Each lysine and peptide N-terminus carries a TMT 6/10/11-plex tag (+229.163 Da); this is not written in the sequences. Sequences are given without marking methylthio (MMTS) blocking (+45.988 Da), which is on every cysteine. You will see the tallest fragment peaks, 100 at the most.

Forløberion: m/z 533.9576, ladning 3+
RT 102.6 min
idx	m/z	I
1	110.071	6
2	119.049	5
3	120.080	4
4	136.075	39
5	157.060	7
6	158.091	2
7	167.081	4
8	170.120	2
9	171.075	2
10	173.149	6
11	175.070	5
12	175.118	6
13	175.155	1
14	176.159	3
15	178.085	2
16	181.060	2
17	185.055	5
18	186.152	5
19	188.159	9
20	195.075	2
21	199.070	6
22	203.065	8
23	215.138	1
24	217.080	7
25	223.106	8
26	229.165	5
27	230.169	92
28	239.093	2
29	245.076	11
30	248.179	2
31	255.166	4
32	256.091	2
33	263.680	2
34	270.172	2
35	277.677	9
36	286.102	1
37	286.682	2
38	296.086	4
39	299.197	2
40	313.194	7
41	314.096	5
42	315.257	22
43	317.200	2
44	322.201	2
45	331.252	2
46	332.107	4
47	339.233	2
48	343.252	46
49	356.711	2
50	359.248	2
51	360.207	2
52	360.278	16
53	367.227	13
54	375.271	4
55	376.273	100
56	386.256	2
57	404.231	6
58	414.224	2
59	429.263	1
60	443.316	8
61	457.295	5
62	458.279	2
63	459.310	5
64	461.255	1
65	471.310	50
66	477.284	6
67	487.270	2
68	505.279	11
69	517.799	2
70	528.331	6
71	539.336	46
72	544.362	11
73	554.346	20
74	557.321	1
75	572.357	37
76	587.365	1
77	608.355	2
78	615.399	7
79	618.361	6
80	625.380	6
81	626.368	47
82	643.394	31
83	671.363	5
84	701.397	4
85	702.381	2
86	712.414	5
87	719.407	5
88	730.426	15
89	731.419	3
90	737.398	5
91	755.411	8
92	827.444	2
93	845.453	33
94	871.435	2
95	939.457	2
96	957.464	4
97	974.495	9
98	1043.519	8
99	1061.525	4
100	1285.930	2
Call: LQTASDESYK
Estimated confidence: very high, 99%
Modified residues: only the fixed ones
Calculated mass: 1598.8557 Da
Share of listed intensity explained: 74%
Backbone bonds with an ion: 9 of 9
Precursor neutral mass: 1598.851 Da
Stretches of unproven order: none
Ions assigned: 376.27 = y1; 230.17 = cleaved tag; 471.31 = b2; 626.37 = y3; 539.34 = y2; 343.25 = b1; 136.08 = immonium Y; 572.36 = b3; 845.45 = b6; 643.39 = b4; 315.26 = a1; 554.35 = b3-H2O; 730.43 = b5; 544.36 = a3; 245.08 = internal DE; 974.50 = b7; 203.07 = internal SD; 443.32 = a2; 755.41 = y4; 1043.52 = b8-H2O; 217.08 = internal ES; 615.40 = a4; 199.07 = internal ES-H2O; 625.38 = b4-H2O; 737.40 = y4-H2O; 185.06 = internal SD-H2O; 175.07 = internal SD-CO; 712.41 = b5-H2O; 314.10 = internal SDE-H2O; 332.11 = internal SDE; 1061.53 = b8; 957.46 = y6; 270.17 = y2^2; 608.36 = y3-H2O; 827.44 = b6-H2O; 939.46 = y6-H2O; 359.25 = y1-NH3

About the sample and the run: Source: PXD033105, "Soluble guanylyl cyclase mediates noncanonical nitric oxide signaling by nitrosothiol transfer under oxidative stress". Organisms in this study: Mus musculus and Rattus norvegicus. For digestion, trypsin was used. MS instrument: Q Exactive HF.